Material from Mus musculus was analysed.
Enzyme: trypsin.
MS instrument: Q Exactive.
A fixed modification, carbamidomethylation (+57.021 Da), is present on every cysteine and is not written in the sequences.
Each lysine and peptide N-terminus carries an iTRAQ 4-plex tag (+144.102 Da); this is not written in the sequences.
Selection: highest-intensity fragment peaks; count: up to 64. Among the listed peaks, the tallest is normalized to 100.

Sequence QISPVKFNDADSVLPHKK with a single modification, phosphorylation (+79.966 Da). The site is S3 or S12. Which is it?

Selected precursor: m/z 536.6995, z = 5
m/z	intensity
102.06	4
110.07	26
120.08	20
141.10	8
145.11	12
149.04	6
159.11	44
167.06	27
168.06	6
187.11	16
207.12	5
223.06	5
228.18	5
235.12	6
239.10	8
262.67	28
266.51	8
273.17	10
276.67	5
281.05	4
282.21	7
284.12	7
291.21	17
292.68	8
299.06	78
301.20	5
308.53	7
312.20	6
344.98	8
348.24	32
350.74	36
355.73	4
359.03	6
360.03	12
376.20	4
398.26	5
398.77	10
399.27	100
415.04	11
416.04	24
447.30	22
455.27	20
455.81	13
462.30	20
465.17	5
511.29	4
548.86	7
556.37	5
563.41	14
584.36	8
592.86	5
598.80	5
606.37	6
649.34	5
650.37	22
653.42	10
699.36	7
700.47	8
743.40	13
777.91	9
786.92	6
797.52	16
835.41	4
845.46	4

Position of the modification: S3. Written out: QIS(+79.97)PVKFNDADSVLPHKK. Compatible with y7²⁺ at 548.86, y8²⁺ at 606.37 and b9²⁺ at 699.36: S3. Not compatible: S12.

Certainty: near certain, 99%
Identified fragments: 291.21 = y1, 563.41 = y2, 282.21 = y2²⁺, 700.47 = y3, 350.74 = y3²⁺, 797.52 = y4, 399.27 = y4²⁺, 266.51 = y4³⁺, 455.81 = y5²⁺, 548.86 = y7²⁺, 606.37 = y8²⁺, 273.17 = b1, 511.29 = b6²⁺, 699.36 = b9²⁺, 455.27 = b3-H3PO4, 462.30 = b6-H3PO4²⁺, 592.86 = b8-H3PO4²⁺, 650.37 = b9-H3PO4²⁺, 743.40 = b11-H3PO4²⁺, 786.92 = b12-H3PO4²⁺, 159.11 = internal-SV-CO, 187.11 = internal-SV, 207.12 = internal-PH-CO, 235.12 = internal-PH, 649.34 = internal-KFND, 845.46 = internal-PVKFND, 110.07 = immonium H, 120.08 = immonium F, 145.11 = intact tag